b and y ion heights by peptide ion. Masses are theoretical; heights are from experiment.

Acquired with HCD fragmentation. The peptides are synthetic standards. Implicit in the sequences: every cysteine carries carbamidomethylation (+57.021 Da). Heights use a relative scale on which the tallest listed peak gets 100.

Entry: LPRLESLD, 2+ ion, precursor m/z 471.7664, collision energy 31
134.045 (31.01) y1, 247.129 (10.00) y2, 305.190 (4.00) b5^2+,
348.706 (8.00) b6^2+, 367.245 (6.00) b3, 415.224 (2.00) y7^2+,
480.329 (3.00) b4, 609.372 (27.00) b5, 696.404 (100.00) b6,
732.389 (6.00) y6, 809.488 (21.00) b7, 829.441 (34.01) y7

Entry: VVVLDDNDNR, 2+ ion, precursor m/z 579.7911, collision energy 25
199.144 (70.02) b2, 289.162 (7.00) y2, 298.213 (32.01) b3,
404.189 (1.00) y3, 411.297 (5.00) b4, 431.188 (4.00) y7^2+,
480.723 (28.00) y8^2+, 518.232 (5.00) y4, 526.324 (2.00) b5,
530.257 (3.00) y9^2+, 633.259 (13.00) y5, 748.286 (62.01) y6,
861.370 (70.02) y7, 960.438 (100.00) y8, 1059.506 (5.00) y9

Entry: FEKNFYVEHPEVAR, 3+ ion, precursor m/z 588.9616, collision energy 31
175.119 (7.00) y1, 246.156 (2.00) y2, 277.118 (15.00) b2,
286.164 (22.00) y5^2+, 345.224 (7.00) y3, 354.693 (18.01) y6^2+,
419.214 (6.00) y7^2+, 468.749 (14.00) y8^2+, 474.267 (7.00) y4,
519.256 (18.99) b4, 550.280 (32.01) y9^2+, 571.320 (100.00) y5,
597.783 (2.00) b9^2+, 623.814 (46.00) y10^2+, 666.325 (4.00) b5,
708.379 (28.00) y6, 744.883 (35.01) y12^2+, 809.405 (8.00) y13^2+,
829.388 (3.00) b6, 837.421 (23.00) y7, 936.490 (14.00) y8,
1057.499 (3.00) b8, 1099.553 (11.00) y9, 1246.621 (4.00) y10

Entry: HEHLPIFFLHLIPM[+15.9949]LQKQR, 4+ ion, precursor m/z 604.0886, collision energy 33
175.119 (30.00) y1, 259.130 (4.00) b4^2+, 267.109 (95.02) b2,
303.178 (16.00) y2, 307.656 (52.00) b5^2+, 364.198 (26.00) b6^2+,
404.168 (24.00) b3, 424.561 (16.00) b10^3+, 427.248 (58.01) y10^3+,
431.272 (37.99) y3, 437.732 (28.00) b7^2+, 458.755 (91.99) y7^2+,
464.943 (7.00) y11^3+, 511.266 (38.99) b8^2+, 515.297 (7.00) y8^2+,
517.252 (74.02) b4, 559.331 (38.99) y4, 562.989 (5.00) y13^3+,
567.808 (16.00) b9^2+, 571.839 (22.00) y9^2+, 633.034 (16.00) y15^3+,
636.338 (36.01) b10^2+, 640.369 (56.98) y10^2+, 670.729 (5.00) y16^3+,
672.415 (26.00) y5, 692.880 (35.01) b11^2+, 696.911 (20.00) y11^2+,
727.389 (28.00) b6, 749.422 (34.01) b12^2+, 770.445 (6.00) y12^2+,
843.979 (26.00) y13^2+, 871.466 (7.00) b14^2+, 874.457 (32.01) b7,
900.521 (5.00) y14^2+, 916.503 (100.00) y7, 949.048 (38.99) y15^2+,
1021.525 (23.00) b8, 1029.587 (27.00) y8, 1134.609 (20.00) b9,
1142.671 (18.01) y9

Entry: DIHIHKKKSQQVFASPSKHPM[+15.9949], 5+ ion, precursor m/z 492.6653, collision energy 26
166.053 (33.33) y1, 229.118 (22.22) b2, 263.106 (100.00) y2,
356.676 (44.43) y6^2+, 448.590 (11.11) b11^3+, 481.612 (66.65) b12^3+,
509.245 (44.43) y9^2+, 530.635 (33.33) b13^3+, 554.314 (66.65) b14^3+,
583.325 (33.33) b15^3+, 615.292 (22.22) y5, 616.320 (11.11) b5,
712.345 (22.22) y6, 721.915 (11.11) b12^2+